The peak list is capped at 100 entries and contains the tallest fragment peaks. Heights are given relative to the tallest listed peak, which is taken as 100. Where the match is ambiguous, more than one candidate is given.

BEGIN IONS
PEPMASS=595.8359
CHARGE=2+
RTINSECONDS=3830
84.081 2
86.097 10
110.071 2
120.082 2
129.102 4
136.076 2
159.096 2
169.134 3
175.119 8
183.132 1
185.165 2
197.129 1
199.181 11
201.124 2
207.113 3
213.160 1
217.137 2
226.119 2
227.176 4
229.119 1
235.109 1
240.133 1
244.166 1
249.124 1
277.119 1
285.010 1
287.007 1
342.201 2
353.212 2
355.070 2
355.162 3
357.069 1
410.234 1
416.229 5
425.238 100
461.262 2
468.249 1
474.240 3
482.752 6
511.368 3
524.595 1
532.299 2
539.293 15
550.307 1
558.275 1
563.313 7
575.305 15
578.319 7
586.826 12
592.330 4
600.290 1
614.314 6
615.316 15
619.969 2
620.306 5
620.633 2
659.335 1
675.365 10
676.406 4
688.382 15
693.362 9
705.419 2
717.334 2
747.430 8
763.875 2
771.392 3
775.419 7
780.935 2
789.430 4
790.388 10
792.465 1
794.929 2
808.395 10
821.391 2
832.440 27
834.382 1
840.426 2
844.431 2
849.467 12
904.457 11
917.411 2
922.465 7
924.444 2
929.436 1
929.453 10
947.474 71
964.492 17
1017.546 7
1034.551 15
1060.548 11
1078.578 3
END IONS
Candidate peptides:
1. LLDGSINFRR - 99%
Formula: C52H87N17O15
Monoisotopic mass: 1189.6568 Da
Intensity explained: 62%
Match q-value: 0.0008
Protein's organism: Mus musculus
Neutral mass: 1189.657 Da
Order taken from the database: G4-S5, N7-R9
Interpreted peaks: 86.10 is immonium L/I; 120.08 is immonium F; 175.12 is y(1); 199.18 is a(2); 201.12 is int. SI; 227.18 is b(2); 229.12 is int. LD; 342.20 is b(3); 353.21 is y(5)++; 416.23 is y(7)-H2O++; 425.24 is y(7)++; 461.26 is y(3)-NH3; 468.25 is b(5)-H2O; 474.24 is y(8)-NH3++; 482.75 is y(8)++; 539.29 is y(9)++; 575.31 is y(4)-NH3; 586.83 is parent-H2O++; 592.33 is y(4); 688.38 is y(5)-NH3; 705.42 is y(5); 775.42 is y(6)-NH3; 832.44 is y(7)-NH3; 849.47 is y(7); 947.47 is y(8)-NH3; 964.49 is y(8); 1060.55 is y(9)-NH3

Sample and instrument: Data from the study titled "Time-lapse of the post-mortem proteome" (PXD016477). The biological material was derived from Mus musculus. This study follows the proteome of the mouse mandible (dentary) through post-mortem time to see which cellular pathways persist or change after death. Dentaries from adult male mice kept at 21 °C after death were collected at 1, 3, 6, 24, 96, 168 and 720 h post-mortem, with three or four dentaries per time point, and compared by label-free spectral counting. Experimental condition: strain: CBB6F1; material: mandible (dentary); genotype: wild type; treatment: post-mortem at 21 °C; time: 24 h post-mortem. Peptides were generated by digestion with trypsin. Spectra from Q Exactive.